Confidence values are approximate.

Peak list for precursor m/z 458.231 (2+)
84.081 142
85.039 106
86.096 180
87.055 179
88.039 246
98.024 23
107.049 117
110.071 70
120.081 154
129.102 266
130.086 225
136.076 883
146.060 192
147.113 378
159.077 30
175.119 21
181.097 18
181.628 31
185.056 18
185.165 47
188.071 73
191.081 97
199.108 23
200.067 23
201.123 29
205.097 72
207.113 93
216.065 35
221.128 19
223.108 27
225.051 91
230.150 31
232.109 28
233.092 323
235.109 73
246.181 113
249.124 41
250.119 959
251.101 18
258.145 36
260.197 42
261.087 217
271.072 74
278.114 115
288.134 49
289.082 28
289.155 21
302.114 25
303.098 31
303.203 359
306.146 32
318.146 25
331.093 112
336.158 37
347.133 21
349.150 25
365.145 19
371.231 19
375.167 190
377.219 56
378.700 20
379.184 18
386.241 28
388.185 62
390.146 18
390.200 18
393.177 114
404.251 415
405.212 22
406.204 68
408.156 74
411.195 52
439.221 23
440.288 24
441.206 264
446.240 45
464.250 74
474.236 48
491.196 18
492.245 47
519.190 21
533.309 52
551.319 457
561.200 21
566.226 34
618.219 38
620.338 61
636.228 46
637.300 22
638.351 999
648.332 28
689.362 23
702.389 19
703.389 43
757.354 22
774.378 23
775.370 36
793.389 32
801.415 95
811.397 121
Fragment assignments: K-NH3 immonium 84.08; a1 87.06; F immonium 120.08; y1-H2O 129.10; y1-NH3 130.09; Y immonium 136.08; y1 147.11; int(TG) 159.08; int(SF-CO) 207.11; int(FT-CO) 221.13; int(YS-CO) 223.11; int(YS-H2O) 233.09; int(SF) 235.11; y2 246.18; int(FT) 249.12; a2 250.12; int(YS) 251.10; int(TGV) 258.15; b2-NH3 261.09; b2 278.11; int(FTG-H2O) 288.13; y3 303.20; int(FTG) 306.15; int(SFT-H2O) 318.15; int(SFT) 336.16; b3-H2O 347.13; b3 365.15; y4-H2O 386.24; int(SFTG) 393.18; y4 404.25; int(FTGV) 405.21; y5-H2O 533.31; y5 551.32; y6-H2O 620.34; y6 638.35; y7 801.42
Best match: NYSFTGVK, probability 99%
Share of listed intensity explained: 66%; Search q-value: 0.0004; Neutral mass: 914.447 Da; Peptide ends: one end was not made by the enzyme; Stretches of unproven order: none

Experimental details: The specimen is from Arabidopsis thaliana. Recorded for this sample: genotype: DCS3 overexpression (HA tag); treatment: immunoprecipitation bait DCS3 (HA tag). Cleavage enzyme: trypsin. Note that the data were acquired on Orbitrap Fusion with HCD fragmentation.